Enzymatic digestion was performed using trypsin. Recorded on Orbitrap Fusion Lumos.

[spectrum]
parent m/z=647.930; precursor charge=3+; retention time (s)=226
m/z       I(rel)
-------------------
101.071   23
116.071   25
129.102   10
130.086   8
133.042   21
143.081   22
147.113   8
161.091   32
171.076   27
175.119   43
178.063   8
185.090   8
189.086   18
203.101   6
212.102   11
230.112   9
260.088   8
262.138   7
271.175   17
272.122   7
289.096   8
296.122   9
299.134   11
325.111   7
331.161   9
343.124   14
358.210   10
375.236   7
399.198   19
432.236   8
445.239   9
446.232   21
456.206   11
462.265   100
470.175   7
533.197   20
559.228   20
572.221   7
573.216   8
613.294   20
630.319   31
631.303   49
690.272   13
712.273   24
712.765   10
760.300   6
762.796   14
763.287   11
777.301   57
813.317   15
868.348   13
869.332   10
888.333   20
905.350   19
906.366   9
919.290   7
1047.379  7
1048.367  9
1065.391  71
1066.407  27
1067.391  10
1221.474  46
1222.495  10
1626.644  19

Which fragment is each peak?
| m/z | ion |
|---|---|
| 147.113 | y1 |
| 262.138 | y2 |
| 399.198 | y3 |
| 559.228 | y4 |
| 690.272 | y5 |
| 777.301 | y6 |
| 905.350 | y7 |
| 1065.391 | y8 |
| 533.197 | y8++ |
| 1221.474 | y10 |
| 712.273 | y12++ |
| 762.796 | y13++ |
| 813.317 | y14++ |
| 189.086 | b2 |
| 129.102 | y1-H2O |
| 130.086 | y1-NH3 |
| 888.333 | y7-NH3 |
| 1047.379 | y8-H2O |
| 1048.367 | y8-NH3 |
| 868.348 | y15-H2O++ |
| 171.076 | b2-H2O |
| 299.134 | b3-H2O |
| 760.300 | b8-H2O |
| 161.091 | a2 |
| 185.090 | int TT-H2O |
| 203.101 | int TT |
| 212.102 | int TQ-H2O |
| 230.112 | int TQ |
| 260.088 | int SDG |
| 272.122 | int DGV |
| 289.096 | int C[+57.0215]Q |
| 331.161 | int TQT |
| 101.071 | Q immonium |
| 133.042 | C(cam) immonium |

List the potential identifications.
1) STQTTSDGVC[+57.0215]QSMC[+57.0215]HDK - 99%

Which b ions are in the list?
b2.

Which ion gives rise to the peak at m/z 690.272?
m/z 690.272 is assigned as y5, that is, the last 5 residues (MCHDK), charge 1+.

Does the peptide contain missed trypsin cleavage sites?
There are none.

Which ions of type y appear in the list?
y1, y2, y3, y4, y5, y6, y7, y8, y10, y12, y13 and y14.